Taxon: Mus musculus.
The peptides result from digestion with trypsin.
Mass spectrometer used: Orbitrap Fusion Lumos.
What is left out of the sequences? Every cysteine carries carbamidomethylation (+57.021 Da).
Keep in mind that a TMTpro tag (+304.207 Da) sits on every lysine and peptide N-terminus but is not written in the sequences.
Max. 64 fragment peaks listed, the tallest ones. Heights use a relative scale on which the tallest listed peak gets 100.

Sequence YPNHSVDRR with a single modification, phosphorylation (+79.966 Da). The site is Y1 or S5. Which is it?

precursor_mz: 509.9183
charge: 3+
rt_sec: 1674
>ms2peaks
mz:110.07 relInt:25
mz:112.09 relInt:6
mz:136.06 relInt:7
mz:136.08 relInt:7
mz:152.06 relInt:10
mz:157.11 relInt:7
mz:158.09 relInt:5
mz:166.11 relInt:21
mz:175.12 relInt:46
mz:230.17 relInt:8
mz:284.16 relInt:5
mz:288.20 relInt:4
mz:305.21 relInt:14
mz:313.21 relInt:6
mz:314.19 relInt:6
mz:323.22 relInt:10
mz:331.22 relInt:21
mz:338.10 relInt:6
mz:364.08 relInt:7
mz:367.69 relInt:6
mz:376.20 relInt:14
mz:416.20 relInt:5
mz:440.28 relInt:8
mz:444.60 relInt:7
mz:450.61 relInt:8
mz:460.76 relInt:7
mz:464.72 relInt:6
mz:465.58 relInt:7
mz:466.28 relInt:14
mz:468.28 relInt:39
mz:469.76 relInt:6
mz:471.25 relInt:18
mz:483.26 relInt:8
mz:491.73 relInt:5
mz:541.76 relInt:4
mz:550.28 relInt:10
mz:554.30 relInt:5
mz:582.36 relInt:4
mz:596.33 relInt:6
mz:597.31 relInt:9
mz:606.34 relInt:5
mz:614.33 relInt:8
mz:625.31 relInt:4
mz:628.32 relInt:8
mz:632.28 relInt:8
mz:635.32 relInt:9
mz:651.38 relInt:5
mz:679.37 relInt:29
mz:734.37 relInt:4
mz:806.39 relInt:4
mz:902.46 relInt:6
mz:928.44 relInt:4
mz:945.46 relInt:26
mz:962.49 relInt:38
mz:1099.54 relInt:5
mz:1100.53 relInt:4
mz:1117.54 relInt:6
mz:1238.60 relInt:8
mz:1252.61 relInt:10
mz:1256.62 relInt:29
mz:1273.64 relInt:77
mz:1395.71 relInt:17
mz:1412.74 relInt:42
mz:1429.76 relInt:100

The position is S5, as in YPNHS[Phospho]VDRR. The site that agrees with b1 at 468.28 and b3 at 679.37 is S5 and not Y1.

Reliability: almost certain
Annotation: 110.07 = imm. H; 112.09 = imm. R-NH3; 136.08 = imm. Y; 157.11 = y1-H2O; 158.09 = y1-NH3; 166.11 = y2^2; 175.12 = y1; 305.21 = intact tag; 313.21 = y2-H2O; 314.19 = y2-NH3; 331.22 = y2; 376.20 = y6-H3PO4^2; 440.28 = a1; 468.28 = b1; 550.28 = b7-H3PO4^2; 614.33 = y5-H3PO4; 628.32 = b8-H3PO4^2; 651.38 = a3; 679.37 = b3; 962.49 = y8-H3PO4; 1099.54 = b7-H3PO4